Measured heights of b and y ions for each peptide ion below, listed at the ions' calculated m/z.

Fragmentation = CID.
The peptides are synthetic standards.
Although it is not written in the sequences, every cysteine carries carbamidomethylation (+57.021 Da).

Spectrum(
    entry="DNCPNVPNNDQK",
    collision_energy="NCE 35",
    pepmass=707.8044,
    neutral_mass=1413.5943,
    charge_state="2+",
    Mz=[230.077, 275.171, 358.172, 390.198, 464.728, 487.161, 504.241, 513.254, 593.269, 601.203, 618.284, 650.291, 700.272, 715.337, 797.325, 814.405, 911.368, 928.448, 1025.501, 1140.438, 1185.532, 1268.496],
    h=[3, 5, 2, 20, 1, 5, 5, 4, 42, 6, 6, 12, 60, 100, 2, 9, 4, 3, 45, 5, 1, 3],
    ann=["b2", "y2", "y6++", "y3", "y8++", "b4", "y4", "y9++", "y10++", "b5", "y5", "y11++", "b6", "y6", "b7", "y7", "b8", "y8", "y9", "b10", "y10", "b11"]
)

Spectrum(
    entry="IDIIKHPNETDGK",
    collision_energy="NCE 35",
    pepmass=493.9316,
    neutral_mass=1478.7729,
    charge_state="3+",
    Mz=[204.134, 229.118, 342.202, 380.677, 409.250, 420.209, 449.207, 455.286, 466.272, 513.254, 530.793, 549.251, 569.796, 583.381, 626.338, 638.830, 663.294, 667.341, 683.852, 720.440, 760.347, 897.406],
    h=[26, 9, 6, 32, 1, 1, 5, 3, 3, 9, 2, 3, 15, 1, 58, 100, 2, 2, 40, 5, 5, 4],
    ann=["y2", "b2", "b3", "y7++", "b7++", "y4", "y8++", "b4", "b8++", "y9++", "b9++", "y5", "y10++", "b5", "y11++", "b11++", "y6", "b12++", "y12++", "b6", "y7", "y8"]
)

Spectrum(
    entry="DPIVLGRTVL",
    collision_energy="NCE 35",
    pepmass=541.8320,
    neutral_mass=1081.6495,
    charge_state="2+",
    Mz=[213.087, 231.170, 326.171, 332.218, 376.227, 379.250, 425.239, 426.751, 435.792, 476.285, 484.319, 488.319, 545.341, 595.345, 658.425, 751.446, 757.493, 852.494, 870.577, 951.562],
    h=[5, 4, 38, 2, 2, 2, 73, 36, 8, 100, 6, 9, 19, 6, 99, 11, 44, 39, 5, 32],
    ann=["b2", "y2", "b3", "y3", "b7++", "y7++", "b4", "b8++", "y8++", "b9++", "y9++", "y4", "y5", "b6", "y6", "b7", "y7", "b8", "y8", "b9"]
)

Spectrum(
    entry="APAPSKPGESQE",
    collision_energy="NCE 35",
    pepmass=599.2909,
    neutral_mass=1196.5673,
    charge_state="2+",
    Mz=[169.097, 240.134, 276.119, 337.187, 353.698, 363.151, 424.219, 431.201, 461.735, 479.727, 492.194, 515.246, 525.764, 549.215, 552.314, 563.772, 646.268, 774.363, 835.431, 861.395, 922.463, 958.448, 1029.485, 1050.521],
    h=[1, 26, 2, 5, 2, 7, 4, 2, 2, 78, 2, 58, 24, 10, 25, 47, 34, 6, 17, 10, 7, 100, 25, 4],
    ann=["b2", "b3", "y2", "b4", "b8++", "y3", "b5", "y8++", "b10++", "y9++", "y4", "y10++", "b11++", "y5", "b6", "y11++", "y6", "y7", "b9", "y8", "b10", "y9", "y10", "b11"]
)

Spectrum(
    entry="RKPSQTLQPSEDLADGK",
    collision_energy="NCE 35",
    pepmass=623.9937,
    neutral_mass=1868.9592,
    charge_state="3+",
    Mz=[204.134, 285.203, 319.161, 374.180, 382.256, 390.198, 406.243, 466.222, 470.272, 503.282, 518.799, 530.251, 562.315, 586.793, 597.347, 618.309, 684.349, 698.394, 740.891, 747.352, 776.410, 793.389, 811.478, 834.384, 931.437, 939.537, 1059.495],
    h=[4, 1, 2, 2, 1, 3, 9, 28, 41, 7, 3, 2, 3, 2, 5, 4, 7, 3, 2, 3, 4, 3, 12, 34, 100, 23, 8],
    ann=["y2", "b2", "y3", "y7++", "b3", "y4", "b7++", "y9++", "b8++", "y5", "b9++", "y10++", "b10++", "y11++", "b5", "y6", "b12++", "b6", "b13++", "y7", "b14++", "y15++", "b7", "y8", "y9", "b8", "y10"]
)

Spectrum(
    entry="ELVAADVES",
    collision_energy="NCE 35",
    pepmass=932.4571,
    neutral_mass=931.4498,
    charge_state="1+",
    Mz=[342.202, 413.239, 484.277, 520.225, 591.262, 599.304, 690.330, 698.372, 827.415],
    h=[2, 1, 4, 3, 5, 21, 5, 58, 100],
    ann=["b3", "b4", "b5", "y5", "y6", "b6", "y7", "b7", "b8"]
)

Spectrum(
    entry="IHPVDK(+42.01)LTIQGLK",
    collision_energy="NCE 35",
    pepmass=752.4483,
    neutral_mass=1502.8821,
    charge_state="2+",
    Mz=[251.150, 317.218, 445.277, 558.361, 562.298, 622.854, 627.377, 659.409, 679.396, 695.906, 732.404, 772.493, 845.488, 942.598, 946.536, 1057.625, 1059.620, 1156.694, 1187.678, 1253.746, 1357.784],
    h=[19, 2, 1, 2, 3, 2, 26, 4, 1, 8, 2, 2, 2, 6, 1, 5, 2, 2, 2, 100, 2],
    ann=["b2", "y3", "y4", "y5", "b5", "b11++", "y11++", "y6", "b12++", "y12++", "b6", "y7", "b7", "y8", "b8", "y9", "b9", "y10", "b10", "y11", "b12"]
)

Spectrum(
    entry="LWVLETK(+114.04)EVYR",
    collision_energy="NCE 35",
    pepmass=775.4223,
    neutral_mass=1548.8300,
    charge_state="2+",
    Mz=[300.171, 338.182, 399.239, 437.251, 455.243, 512.323, 519.764, 557.301, 566.293, 576.306, 625.841, 641.366, 688.366, 718.880, 742.413, 808.431, 909.479, 984.551, 1038.521, 1113.594, 1151.605, 1212.662, 1250.674, 1375.726],
    h=[69, 38, 41, 20, 6, 14, 9, 2, 49, 10, 59, 21, 3, 84, 13, 44, 96, 18, 100, 10, 99, 34, 55, 19],
    ann=["b2", "y2", "b3", "y3", "y6++", "b4", "y7++", "b8++", "y4", "y8++", "y9++", "b5", "b10++", "y10++", "b6", "y5", "y6", "b7", "y7", "b8", "y8", "b9", "y9", "b10"]
)